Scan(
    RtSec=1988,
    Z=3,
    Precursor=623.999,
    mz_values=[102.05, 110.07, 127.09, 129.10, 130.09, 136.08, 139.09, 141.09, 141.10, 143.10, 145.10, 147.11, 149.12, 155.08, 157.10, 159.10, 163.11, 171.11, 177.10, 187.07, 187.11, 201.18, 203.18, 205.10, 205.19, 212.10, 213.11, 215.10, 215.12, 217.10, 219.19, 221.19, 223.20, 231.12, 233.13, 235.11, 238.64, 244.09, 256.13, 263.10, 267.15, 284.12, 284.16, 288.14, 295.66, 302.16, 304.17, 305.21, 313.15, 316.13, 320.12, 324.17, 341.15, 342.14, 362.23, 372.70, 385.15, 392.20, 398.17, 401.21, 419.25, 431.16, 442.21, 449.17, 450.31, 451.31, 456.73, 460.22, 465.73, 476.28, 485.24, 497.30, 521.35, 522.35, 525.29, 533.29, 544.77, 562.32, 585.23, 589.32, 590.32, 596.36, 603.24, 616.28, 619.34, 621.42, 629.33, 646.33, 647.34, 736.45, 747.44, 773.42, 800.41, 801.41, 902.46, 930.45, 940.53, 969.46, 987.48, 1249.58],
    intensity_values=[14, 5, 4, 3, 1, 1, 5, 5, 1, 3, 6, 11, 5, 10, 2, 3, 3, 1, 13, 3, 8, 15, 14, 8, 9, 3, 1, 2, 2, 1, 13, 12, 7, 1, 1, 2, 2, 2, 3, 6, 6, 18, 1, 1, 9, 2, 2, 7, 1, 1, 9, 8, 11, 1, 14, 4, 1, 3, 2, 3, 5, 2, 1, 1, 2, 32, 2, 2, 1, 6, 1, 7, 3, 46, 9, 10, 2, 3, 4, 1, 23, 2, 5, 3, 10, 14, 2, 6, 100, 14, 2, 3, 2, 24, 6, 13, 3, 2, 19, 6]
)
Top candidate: [iTRAQ8plex]-GGGGGGPGEGFDVAK[iTRAQ8plex]
How sure: 99%
Other candidates: none found
PTMs: an iTRAQ 8-plex tag on the N-terminus and an iTRAQ 8-plex tag on K15
Formula: C67[13C]14H128N22[15N]2O26
Calculated mass: 1868.9842 Da
Share of listed intensity explained: 65%
Bond coverage: 13 of 14
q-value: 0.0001
Order not shown by the fragments: P7-G8
Matched peaks:
mz,ion
102.05,imm(E)
127.09,int(GP-CO)
155.08,int(GP)
177.10,int(GF-CO)
187.07,int(GE)
187.11,int(DV-CO)
205.10,int(GF)
212.10,int(GGP)
215.10,int(DV)
244.09,int(GEG)
263.10,int(FD)
284.12,int(PGE)
305.21,cleaved tag
341.15,int(GPGE)
362.23,b1
419.25,b2
451.31,y1
476.28,b3
522.35,y2
533.29,b4
562.32,a5
590.32,b5
603.24,int(PGEGFD)
619.34,a6
621.42,y3
629.33,b6-H2O
647.34,b6
736.45,y4
801.41,b8
902.46,a9
930.45,b9
940.53,y6
969.46,b10-H2O
987.48,b10
1249.58,b12

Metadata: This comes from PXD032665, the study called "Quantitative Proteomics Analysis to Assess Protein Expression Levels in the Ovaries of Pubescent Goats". Sample species: Capra hircus. Experimental condition: strain: Anhui white goat; material: ovary; itraq mix: prepubertal and pubertal ovaries. The digestion used trypsin. Analysis was carried out on Q Exactive HF.